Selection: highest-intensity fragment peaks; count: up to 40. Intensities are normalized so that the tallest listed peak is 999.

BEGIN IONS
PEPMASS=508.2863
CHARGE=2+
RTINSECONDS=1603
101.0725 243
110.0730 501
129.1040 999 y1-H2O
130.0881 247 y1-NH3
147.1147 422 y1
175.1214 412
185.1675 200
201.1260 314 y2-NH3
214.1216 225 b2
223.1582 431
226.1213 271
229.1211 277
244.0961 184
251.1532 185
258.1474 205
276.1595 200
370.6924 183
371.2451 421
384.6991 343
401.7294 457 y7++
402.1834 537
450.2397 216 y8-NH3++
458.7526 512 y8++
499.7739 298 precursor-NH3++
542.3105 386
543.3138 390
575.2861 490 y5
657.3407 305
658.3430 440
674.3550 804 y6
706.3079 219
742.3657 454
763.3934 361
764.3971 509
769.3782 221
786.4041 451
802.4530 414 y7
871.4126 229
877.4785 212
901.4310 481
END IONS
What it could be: {"VNKVENNAK": "near certain"}
PTMs: none
Formula: C42H74N14O15
Precursor error: +12.0 ppm
Bond coverage: 5 of 8
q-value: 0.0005
Measured neutral mass: 1014.558 Da
Specificity: one end was not made by the enzyme

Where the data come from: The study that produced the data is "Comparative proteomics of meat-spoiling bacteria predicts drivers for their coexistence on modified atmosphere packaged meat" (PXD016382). Digestion: trypsin. Spectra were acquired by HCD fragmentation; the instrument was Q Exactive HF-X.